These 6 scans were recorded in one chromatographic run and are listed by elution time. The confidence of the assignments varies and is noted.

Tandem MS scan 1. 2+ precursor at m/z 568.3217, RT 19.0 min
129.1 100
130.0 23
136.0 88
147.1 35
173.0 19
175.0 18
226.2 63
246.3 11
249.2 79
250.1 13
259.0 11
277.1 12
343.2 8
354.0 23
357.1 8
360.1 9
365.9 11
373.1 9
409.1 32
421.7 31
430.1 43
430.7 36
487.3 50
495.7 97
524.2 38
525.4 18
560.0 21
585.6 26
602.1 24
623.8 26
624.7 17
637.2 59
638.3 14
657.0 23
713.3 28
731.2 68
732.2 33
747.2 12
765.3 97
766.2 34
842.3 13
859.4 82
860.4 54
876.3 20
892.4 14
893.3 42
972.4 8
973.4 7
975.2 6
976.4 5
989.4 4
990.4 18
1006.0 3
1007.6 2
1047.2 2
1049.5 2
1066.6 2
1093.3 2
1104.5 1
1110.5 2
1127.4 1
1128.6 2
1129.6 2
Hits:
1) YIKEELNVK (95%)
Modifications: none
Order not fixed by the main ion series: Y1-I2, E5-L6
Fragment ions:
ion	m/z
y1-H2O	129.1
y7	859.4
a2	249.2
y6	731.2
y7 iso1	860.4
y7^2	430.1
y1	147.1
y6 iso1	732.2
y6-H2O	713.3
y5	602.1
y7-NH3	842.3
b2	277.1
b2-H2O	259.0
y2	246.3
y3	360.1
y3-NH3	343.2
y6-H2O^2	357.1
b8	989.4

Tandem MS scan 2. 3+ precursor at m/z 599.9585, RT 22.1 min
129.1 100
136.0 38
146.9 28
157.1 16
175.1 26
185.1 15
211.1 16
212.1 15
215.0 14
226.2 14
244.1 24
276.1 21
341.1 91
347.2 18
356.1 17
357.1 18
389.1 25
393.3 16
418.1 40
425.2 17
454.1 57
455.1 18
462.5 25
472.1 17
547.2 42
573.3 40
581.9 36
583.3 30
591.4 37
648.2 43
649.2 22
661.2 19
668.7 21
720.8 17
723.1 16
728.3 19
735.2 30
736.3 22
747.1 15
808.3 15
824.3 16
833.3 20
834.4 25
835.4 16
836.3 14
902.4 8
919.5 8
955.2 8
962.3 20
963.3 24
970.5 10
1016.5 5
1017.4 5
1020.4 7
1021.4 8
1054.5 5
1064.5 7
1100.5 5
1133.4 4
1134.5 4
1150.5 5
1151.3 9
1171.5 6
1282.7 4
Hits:
1) VYRIEGDETSTEAATR (99%)
Modifications: none
Order not fixed by the main ion series: V1-E5, G6-D7
Fragment ions:
ion	m/z
y6	648.2
y5	547.2
y4	418.1
immonium Y	136.0
y7	735.2
y1	175.1
y6 iso1	649.2
y2	276.1
b7	833.3
b8	962.3
b5	661.2
y3	347.2
b10	1150.5
b10-NH3	1133.4

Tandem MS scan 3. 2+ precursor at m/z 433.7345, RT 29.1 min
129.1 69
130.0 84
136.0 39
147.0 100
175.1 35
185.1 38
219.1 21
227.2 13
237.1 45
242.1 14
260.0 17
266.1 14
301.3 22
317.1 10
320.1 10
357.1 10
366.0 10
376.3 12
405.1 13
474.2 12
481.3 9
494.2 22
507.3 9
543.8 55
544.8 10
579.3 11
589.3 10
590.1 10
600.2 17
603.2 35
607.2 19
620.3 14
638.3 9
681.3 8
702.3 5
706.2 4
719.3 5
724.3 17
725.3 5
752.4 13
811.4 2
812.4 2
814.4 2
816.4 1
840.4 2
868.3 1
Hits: not identified

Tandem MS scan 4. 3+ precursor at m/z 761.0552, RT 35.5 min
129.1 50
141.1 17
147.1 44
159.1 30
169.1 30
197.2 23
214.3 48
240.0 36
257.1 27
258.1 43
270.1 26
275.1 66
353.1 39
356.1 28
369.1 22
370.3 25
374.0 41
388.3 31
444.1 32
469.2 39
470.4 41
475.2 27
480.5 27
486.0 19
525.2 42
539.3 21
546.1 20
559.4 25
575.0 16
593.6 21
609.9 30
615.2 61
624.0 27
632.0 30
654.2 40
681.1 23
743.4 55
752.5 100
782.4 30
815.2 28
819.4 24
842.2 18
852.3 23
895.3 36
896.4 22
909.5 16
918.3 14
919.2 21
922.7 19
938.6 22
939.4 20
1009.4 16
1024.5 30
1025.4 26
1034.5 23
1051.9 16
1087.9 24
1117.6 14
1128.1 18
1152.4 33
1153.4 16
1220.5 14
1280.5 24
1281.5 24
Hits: none found

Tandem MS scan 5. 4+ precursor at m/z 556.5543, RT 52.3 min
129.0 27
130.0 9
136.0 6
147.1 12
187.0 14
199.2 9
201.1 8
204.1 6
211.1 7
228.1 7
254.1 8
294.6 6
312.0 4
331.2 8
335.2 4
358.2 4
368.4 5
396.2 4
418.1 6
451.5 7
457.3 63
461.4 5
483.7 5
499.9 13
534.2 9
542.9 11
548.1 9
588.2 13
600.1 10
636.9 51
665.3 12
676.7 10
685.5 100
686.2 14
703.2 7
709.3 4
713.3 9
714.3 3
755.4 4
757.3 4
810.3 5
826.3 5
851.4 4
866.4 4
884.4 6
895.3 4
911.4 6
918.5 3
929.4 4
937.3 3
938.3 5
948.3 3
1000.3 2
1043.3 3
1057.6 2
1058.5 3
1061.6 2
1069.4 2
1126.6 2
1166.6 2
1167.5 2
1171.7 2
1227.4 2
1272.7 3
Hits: unknown

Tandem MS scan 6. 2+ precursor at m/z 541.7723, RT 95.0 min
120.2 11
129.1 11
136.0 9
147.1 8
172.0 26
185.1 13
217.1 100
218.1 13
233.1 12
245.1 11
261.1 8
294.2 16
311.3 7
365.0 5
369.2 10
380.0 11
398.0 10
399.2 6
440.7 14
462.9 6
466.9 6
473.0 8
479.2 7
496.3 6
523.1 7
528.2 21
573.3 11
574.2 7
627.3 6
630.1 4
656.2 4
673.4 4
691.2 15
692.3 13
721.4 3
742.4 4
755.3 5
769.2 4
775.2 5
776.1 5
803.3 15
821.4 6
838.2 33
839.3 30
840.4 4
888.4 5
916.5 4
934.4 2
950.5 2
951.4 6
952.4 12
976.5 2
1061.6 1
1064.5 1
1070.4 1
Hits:
1) MLFYSFFK (95%)
Modifications: none
Order not fixed by the main ion series: S5-F6
Fragment ions:
ion	m/z
a2	217.1
y6	838.2
y4	528.2
y2	294.2
y5	691.2
b2	245.1
y1-H2O	129.1
immonium Y	136.0
y1	147.1
y7	951.4
y6-NH3	821.4
y5-H2O	673.4
y7-NH3	934.4

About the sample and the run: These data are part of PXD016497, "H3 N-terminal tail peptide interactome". Species of origin: Xenopus laevis. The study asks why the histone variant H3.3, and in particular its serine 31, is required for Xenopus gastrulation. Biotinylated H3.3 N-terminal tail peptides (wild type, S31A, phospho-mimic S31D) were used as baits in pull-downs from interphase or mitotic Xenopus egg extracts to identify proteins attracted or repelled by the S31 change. The sample: material: egg extract; extract: biotinylated H3.3 N-terminal tail peptide pull-down, streptavidin beads. Digestion was done with trypsin. Fragmentation by HCD; spectra measured on Orbitrap Fusion. Expect fragment mass errors of up to 0.5 m/z.